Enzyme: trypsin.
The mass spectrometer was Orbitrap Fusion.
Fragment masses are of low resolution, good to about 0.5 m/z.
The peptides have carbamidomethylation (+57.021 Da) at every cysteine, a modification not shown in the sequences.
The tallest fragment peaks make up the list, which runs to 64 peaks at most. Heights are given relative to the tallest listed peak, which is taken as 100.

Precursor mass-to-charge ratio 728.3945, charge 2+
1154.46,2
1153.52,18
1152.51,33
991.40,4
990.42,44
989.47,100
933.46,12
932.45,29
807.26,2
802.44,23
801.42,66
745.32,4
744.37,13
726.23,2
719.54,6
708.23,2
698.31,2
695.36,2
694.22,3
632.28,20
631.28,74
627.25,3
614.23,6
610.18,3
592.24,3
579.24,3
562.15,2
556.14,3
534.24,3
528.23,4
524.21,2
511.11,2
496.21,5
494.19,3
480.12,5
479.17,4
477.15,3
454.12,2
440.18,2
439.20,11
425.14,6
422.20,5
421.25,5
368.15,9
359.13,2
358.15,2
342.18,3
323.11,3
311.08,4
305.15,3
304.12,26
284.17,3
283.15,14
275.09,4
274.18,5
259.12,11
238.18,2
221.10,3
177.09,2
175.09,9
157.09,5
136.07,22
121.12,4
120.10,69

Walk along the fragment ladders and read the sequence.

The uncharged mass of the precursor at m/z 728.3945 (2+) is 1454.774 Da.

y ladder (C-terminus first), start = water + proton (19.018):
y1 175.09: +156.07 = R
y2 274.18: +99.09 = V
y3 421.25: +147.07 = F
y4 534.24: +112.99 = L/I
y5 631.28: +97.04 = P
y6 744.37: +113.09 = L/I
y7 801.42: +57.05 = G
y8 932.45: +131.03 = M
y9 989.47: +57.02 = G
y10 1152.51: +163.04 = Y
Last y ion to whole peptide (MH+): 303.27 = a mass that would fit F + R, or M(+15.99) + R

b series (read from the N-terminus; start 1.007, a proton):
b(n) 304.12: +303.11 = a mass that would fit F + R, or M(+15.99) + R
b(n) 524.21: +220.09 = a mass that would fit G + Y

Partial sequence: {303.11}YGMGLPLFVR. Each L may be isoleucine.

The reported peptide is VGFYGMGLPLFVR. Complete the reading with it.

VGF weighs 303.158, for the gap of 303.11.
The peptide's calculated mass is 1454.774 Da.

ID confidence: 0.99
Marked peaks:
mz,ion
120.10,imm(F)
136.07,imm(Y)
175.09,y_1
274.18,y_2
304.12,b_3
421.25,y_3
439.20,a_4
496.21,a_5
524.21,b_5
534.24,y_4
614.23,y_5-NH3
627.25,a_6
631.28,y_5
632.28,y_5 M+1
694.22,b_7-H2O
744.37,y_6
745.32,y_6 M+1
801.42,y_7
802.44,y_7 M+1
807.26,b_8-H2O
932.45,y_8
933.46,y_8 M+1
989.47,y_9
990.42,y_9 M+1
1152.51,y_10
1153.52,y_10 M+1